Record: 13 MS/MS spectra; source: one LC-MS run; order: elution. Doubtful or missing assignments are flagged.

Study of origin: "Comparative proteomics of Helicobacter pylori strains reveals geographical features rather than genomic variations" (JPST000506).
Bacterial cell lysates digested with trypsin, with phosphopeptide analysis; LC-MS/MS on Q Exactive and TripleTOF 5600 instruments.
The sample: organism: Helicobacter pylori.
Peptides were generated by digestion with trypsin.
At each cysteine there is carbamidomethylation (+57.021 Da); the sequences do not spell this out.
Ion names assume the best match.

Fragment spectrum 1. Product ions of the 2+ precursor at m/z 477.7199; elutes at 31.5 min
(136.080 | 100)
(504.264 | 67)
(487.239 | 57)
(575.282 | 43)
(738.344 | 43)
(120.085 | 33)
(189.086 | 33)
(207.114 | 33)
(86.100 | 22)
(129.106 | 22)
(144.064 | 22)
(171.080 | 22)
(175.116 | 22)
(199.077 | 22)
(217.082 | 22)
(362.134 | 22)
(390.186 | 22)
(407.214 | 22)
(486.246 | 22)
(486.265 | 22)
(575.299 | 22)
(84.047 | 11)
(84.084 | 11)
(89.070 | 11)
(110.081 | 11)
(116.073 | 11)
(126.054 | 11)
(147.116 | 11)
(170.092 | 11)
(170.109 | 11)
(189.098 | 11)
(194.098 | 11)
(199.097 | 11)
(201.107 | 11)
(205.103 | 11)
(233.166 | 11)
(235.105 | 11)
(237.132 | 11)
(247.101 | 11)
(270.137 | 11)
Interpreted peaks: y4 504.26, y4-NH3 487.24, y6 738.34, a2 189.09, YA-CO internal 207.11, y1 175.12, b2-H2O 199.08, b2 217.08, b3-H2O 362.13, y3-NH3 390.19, y3 407.21, y4-H2O 486.25, y5 575.30, YA internal 235.11
Best match: DTYAPTMR [99%]
PTMs: none | Calculated mass: 953.4277 Da | Intensity explained: 46%

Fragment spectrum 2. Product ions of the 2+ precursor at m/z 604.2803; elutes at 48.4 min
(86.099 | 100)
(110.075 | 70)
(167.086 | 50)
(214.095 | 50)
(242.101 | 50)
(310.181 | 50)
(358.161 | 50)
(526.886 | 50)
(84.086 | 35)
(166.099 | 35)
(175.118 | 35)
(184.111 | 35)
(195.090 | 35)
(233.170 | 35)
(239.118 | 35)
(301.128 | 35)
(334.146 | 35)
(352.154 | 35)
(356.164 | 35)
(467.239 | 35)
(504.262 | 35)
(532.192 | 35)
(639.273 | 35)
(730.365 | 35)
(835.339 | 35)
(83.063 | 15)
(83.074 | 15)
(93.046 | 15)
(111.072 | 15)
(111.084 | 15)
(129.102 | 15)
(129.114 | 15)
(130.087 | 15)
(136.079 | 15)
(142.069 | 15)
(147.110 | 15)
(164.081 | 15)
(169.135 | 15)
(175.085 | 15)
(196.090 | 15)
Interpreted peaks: immonium L/I 86.10, b2-H2O 242.10, y2 310.18, b3-NH3 356.16, y4 504.26, y1-H2O 129.10, y1-NH3 130.09, immonium Y 136.08, y1 147.11
Best match: QMLMAEGHYK [90%]
PTMs: none | Calculated mass: 1206.5525 Da | Intensity explained: 26%

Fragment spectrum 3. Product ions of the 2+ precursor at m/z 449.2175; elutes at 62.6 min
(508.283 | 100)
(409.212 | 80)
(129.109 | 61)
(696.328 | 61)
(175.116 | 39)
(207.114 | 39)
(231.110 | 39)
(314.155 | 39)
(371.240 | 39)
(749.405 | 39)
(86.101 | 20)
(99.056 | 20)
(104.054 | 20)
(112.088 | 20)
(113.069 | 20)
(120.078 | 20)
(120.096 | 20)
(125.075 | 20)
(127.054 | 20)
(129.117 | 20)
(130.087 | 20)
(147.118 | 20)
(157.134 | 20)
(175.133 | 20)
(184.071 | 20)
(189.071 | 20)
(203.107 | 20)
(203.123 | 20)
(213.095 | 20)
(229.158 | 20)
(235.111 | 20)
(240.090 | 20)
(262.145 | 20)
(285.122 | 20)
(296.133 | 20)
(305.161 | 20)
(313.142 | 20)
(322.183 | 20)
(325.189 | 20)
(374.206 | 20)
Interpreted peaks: y4 508.28, y3 409.21, immonium R 129.11, y6 696.33, y1 175.12, immonium M 104.05, immonium R-NH3 112.09, immonium F 120.08, b3-H2O 184.07, y2-NH3 305.16, y2 322.18
Best match: GGSGMVSFR [99%]
PTMs: none | Calculated mass: 896.4174 Da | Intensity explained: 41%

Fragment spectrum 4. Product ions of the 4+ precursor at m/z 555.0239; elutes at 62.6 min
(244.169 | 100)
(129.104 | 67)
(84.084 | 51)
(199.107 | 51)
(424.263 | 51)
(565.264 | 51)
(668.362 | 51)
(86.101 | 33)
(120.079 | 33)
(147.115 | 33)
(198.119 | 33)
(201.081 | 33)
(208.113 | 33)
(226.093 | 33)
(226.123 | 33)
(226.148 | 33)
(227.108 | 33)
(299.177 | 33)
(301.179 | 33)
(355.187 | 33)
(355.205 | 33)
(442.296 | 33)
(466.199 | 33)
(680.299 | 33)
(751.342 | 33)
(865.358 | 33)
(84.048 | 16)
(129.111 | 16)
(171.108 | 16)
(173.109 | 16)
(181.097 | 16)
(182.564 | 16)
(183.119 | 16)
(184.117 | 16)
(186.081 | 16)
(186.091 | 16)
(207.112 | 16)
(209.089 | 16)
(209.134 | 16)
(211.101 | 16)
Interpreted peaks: y2 244.17, y1-H2O 129.10, immonium K-NH3 84.08, b2-NH3 199.11, y4-H2O 424.26, b5 565.26, y6 668.36, immonium F 120.08, y1 147.12, b2-H2O 198.12, PE internal 227.11, ANL internal 299.18, KPE internal 355.21, b6 680.30, b7 751.34, b8 865.36, immonium E-H2O 84.05, y3 2+ 173.11, AN internal 186.09
Best match: KSSFDDANLAEENKPEPTPK [90%]
PTMs: none | Calculated mass: 2216.0597 Da | Intensity explained: 60%

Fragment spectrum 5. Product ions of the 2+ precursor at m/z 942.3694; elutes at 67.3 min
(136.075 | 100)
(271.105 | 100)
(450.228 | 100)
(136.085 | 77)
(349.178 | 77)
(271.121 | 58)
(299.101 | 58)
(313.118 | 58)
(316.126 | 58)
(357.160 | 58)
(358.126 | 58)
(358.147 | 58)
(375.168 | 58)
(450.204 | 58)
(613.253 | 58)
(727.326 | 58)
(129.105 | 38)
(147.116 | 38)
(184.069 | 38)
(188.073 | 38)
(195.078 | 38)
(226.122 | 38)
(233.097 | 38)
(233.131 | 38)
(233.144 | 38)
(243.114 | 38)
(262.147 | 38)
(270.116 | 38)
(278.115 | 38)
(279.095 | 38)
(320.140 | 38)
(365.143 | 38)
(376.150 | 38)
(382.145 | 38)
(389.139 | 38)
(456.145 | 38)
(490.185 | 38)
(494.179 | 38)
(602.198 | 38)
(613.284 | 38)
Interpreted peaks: immonium Y 136.08, y4 450.23, y3 349.18, b3-H2O 357.16, b3-NH3 358.15, b3 375.17, y6 727.33, y1-H2O 129.11, y1 147.12, b2-NH3 195.08, y2 262.15, PYD internal 376.15, b4 490.19, b5-NH3 602.20, y5 613.28
Best match: NPYDESSNSYNYTSDK [99%]
PTMs: none | Calculated mass: 1882.7493 Da | Intensity explained: 41%

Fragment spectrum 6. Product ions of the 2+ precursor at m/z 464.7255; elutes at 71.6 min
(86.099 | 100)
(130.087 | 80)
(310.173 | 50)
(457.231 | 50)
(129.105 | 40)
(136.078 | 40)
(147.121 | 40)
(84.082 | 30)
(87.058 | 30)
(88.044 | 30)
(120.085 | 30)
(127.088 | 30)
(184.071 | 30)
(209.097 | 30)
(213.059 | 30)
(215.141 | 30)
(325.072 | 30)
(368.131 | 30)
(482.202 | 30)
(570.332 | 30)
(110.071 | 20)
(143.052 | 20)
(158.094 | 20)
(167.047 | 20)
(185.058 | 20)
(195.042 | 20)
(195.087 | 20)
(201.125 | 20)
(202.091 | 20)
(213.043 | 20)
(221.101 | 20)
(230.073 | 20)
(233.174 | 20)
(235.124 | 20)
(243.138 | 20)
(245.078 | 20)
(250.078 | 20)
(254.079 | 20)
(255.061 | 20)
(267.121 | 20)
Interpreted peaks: immonium L/I 86.10, y1-NH3 130.09, y2 310.17, y3 457.23, y1-H2O 129.11, immonium Y 136.08, immonium K-NH3 84.08, a1 87.06, y4 570.33, b2-NH3 213.04, b2 230.07
Best match: NDEIFYK [99%]
PTMs: none | Calculated mass: 927.4338 Da | Intensity explained: 41%

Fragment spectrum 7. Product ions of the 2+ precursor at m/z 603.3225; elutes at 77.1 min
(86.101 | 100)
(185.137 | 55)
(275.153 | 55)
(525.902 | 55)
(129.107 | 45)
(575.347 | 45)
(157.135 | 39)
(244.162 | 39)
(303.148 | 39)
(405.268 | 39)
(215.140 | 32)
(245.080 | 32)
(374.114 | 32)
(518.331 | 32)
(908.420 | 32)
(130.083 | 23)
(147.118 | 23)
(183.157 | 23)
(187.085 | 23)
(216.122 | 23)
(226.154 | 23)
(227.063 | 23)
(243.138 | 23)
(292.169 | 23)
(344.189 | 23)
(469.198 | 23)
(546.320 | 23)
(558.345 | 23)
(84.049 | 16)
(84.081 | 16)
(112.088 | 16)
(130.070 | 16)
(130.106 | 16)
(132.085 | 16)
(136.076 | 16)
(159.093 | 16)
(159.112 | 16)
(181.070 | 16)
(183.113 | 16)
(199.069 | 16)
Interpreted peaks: a2 157.14, y2 244.16, y7 908.42, y1-NH3 130.08, y1 147.12, y2-H2O 226.15, immonium K-NH3 84.08, immonium Y 136.08
Best match: LALEDEYKPK [90%]
PTMs: none | Calculated mass: 1204.6340 Da | Intensity explained: 18%

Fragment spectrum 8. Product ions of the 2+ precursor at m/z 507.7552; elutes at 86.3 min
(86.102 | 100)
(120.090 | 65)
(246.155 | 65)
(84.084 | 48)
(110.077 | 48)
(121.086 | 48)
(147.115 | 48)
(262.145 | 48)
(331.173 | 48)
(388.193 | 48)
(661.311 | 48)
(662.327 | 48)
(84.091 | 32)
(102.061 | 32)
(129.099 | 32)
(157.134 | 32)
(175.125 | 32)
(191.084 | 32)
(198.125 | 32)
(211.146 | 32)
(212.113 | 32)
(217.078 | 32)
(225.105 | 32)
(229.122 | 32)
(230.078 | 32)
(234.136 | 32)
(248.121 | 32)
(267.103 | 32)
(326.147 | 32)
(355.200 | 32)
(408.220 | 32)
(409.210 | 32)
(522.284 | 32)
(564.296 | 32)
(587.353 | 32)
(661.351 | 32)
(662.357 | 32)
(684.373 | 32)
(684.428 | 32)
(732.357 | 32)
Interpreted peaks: y2 246.16, y1 175.13, b2 217.08, y2-NH3 229.12, y5 587.35, y6 684.43
Best match: TDNPLLDAR [90%]
PTMs: none | Calculated mass: 1013.5142 Da | Intensity explained: 14%

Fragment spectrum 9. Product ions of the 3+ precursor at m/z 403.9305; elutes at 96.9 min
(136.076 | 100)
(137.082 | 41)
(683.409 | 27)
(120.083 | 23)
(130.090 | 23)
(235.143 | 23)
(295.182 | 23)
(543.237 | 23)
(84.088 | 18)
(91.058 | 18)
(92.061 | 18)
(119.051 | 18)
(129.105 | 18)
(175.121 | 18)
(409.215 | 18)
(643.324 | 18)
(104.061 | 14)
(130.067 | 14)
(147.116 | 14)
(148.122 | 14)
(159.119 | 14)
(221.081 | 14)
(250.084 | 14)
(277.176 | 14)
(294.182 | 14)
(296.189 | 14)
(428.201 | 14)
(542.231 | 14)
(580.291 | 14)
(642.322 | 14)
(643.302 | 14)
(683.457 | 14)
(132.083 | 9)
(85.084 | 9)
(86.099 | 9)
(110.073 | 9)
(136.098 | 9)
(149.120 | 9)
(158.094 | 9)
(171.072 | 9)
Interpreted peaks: y6 683.41, y1 175.12, immonium L/I 86.10, y1-NH3 158.09
Best match: SVIVKPQIGLR [60%]

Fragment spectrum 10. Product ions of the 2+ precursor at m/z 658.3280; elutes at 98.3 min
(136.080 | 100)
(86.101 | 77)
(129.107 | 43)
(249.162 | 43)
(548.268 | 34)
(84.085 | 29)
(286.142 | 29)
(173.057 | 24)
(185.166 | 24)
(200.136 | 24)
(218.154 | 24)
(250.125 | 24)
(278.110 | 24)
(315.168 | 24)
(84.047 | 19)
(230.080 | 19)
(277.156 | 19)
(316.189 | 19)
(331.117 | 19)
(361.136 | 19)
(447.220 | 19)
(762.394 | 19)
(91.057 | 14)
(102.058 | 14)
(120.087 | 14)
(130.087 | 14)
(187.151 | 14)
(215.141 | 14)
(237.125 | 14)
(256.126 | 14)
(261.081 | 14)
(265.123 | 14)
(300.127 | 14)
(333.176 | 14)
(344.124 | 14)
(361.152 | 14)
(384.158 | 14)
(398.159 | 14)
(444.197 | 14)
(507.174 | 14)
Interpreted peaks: a2 249.16, y5 548.27, y2-H2O 200.14, y2 218.15, y3-H2O 315.17, b2 277.16, TLT internal 316.19, y4 447.22, y7 762.39, y1-NH3 130.09, y3 333.18
Best match: LYNYTLTNDAK [99%]
PTMs: none | Calculated mass: 1314.6456 Da | Intensity explained: 27%

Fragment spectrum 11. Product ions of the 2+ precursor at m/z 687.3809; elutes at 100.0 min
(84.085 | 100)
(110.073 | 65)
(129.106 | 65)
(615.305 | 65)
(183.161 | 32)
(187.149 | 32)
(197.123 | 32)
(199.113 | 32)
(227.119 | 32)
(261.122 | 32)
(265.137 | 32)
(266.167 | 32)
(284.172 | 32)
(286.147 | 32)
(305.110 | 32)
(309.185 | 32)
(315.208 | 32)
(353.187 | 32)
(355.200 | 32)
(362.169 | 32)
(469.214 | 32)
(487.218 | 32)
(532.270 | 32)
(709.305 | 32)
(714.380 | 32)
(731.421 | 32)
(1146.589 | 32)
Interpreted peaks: immonium H 110.07, y5 615.31, y2 284.17, y3 355.20, FVD internal 362.17, PYAH internal 469.21, y6 714.38, y10 1146.59
Best match: KVAFVDVPYAHK [90%]
PTMs: none | Calculated mass: 1372.7503 Da | Intensity explained: 31%

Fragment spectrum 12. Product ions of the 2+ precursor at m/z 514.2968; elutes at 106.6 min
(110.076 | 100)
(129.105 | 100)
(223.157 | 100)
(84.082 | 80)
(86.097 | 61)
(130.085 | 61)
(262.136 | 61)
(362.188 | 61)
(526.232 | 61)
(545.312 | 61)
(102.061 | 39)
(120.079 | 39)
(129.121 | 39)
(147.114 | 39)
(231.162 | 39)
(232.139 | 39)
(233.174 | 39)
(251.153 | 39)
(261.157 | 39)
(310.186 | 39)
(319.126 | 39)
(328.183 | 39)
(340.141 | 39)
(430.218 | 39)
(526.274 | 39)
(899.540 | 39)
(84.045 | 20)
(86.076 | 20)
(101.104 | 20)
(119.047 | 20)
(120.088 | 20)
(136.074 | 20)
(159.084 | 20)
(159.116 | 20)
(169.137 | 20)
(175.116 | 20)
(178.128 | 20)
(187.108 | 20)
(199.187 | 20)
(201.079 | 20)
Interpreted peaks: y1-H2O 129.11, immonium K-NH3 84.08, immonium L/I 86.10, y1-NH3 130.09, y4 526.23, immonium F 120.08, y1 147.11, y2 310.19, a1 101.10, immonium Y 136.07
Best match: KFILDTYK [90%]
PTMs: none | Calculated mass: 1026.5750 Da | Intensity explained: 32%

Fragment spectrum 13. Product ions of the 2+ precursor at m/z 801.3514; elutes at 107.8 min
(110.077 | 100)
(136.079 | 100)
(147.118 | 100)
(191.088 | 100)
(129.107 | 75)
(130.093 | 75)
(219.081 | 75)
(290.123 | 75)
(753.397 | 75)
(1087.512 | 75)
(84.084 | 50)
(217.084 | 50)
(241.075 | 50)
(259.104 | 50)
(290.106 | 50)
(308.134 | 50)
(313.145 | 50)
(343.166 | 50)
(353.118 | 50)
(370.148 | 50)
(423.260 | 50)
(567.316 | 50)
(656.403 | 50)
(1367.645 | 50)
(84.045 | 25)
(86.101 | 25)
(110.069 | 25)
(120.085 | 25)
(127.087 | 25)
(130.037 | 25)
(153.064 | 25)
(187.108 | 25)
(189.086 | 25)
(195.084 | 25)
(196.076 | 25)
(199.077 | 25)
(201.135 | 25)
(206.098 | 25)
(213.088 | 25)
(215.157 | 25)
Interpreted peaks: immonium Y 136.08, a2 191.09, b2 219.08, immonium K-NH3 84.08, y3 423.26, y5 567.32, immonium E-H2O 84.05
Best match: M(ox)ANEEEESVGSYIK [90%]
PTMs: oxidation on M1 | Calculated mass: 1600.6927 Da | Intensity explained: 23%